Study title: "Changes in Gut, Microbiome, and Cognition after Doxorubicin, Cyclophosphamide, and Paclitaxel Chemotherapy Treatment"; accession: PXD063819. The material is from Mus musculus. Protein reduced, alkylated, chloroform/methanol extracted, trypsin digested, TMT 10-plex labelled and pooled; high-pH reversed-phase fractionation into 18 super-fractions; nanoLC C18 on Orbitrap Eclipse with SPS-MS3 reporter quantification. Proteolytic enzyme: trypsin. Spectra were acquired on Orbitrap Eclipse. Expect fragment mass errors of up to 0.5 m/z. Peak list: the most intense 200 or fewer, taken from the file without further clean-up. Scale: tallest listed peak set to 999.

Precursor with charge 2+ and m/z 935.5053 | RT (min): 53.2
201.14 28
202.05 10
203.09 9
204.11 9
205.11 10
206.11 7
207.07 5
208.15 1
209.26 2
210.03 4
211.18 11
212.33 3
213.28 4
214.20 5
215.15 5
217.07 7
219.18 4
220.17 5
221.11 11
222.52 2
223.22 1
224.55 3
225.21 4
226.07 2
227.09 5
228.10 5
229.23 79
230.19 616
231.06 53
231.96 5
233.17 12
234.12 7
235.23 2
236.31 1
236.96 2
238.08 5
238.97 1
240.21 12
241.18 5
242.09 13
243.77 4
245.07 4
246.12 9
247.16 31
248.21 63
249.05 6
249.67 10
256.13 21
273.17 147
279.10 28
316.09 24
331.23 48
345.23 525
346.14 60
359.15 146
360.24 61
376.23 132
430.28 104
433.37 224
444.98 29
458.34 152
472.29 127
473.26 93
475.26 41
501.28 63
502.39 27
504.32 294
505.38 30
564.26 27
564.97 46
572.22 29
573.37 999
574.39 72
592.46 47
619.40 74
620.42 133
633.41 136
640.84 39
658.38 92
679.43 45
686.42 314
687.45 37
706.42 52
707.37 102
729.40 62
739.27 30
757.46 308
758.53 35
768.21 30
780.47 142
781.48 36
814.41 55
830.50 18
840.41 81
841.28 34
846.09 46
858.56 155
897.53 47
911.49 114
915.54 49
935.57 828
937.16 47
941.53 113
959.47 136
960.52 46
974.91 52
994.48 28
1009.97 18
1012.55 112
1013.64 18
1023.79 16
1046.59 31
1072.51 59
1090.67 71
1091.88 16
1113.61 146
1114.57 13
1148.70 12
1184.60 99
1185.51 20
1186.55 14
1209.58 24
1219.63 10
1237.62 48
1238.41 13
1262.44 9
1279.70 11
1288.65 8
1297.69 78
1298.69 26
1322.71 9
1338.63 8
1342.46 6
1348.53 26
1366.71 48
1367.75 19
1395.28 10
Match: (tmt)-DIDLATTMFEAGK(tmt) (99%)
Modified residues: a TMT 6/10/11-plex tag on the N-terminus and a TMT 6/10/11-plex tag on K13
Monoisotopic mass: 1868.9959 Da
Precursor error: +0.1 ppm
Intensity explained: 56%
Taxon: Mus musculus
Order taken from the database: none
Peak labels: 345.23 (b1+), 376.23 (y1+), 430.28 (a2+), 433.37 (y2+), 458.34 (b2+), 504.32 (y3+), 505.38 (y3+ M+1), 573.37 (b3+), 574.39 (b3+ M+1), 633.41 (y4+), 658.38 (a4+), 686.42 (b4+), 687.45 (b4+ M+1), 729.40 (a5+), 757.46 (b5+), 758.53 (b5+ M+1), 780.47 (y5+), 781.48 (y5+ M+1), 840.41 (b6-H2O+), 841.28 (b6-H2O+ M+1), 858.56 (b6+), 911.49 (y6+), 941.53 (b7-H2O+), 959.47 (b7+), 960.52 (b7+ M+1), 994.48 (y7-H2O+), 1012.55 (y7+), 1013.64 (y7+ M+1), 1072.51 (b8-H2O+), 1090.67 (b8+), 1113.61 (y8+), 1114.57 (y8+ M+1), 1184.60 (y9+), 1185.51 (y9+ M+1), 1237.62 (b9+), 1297.69 (y10+), 1298.69 (y10+ M+1), 1366.71 (b10+), 1367.75 (b10+ M+1)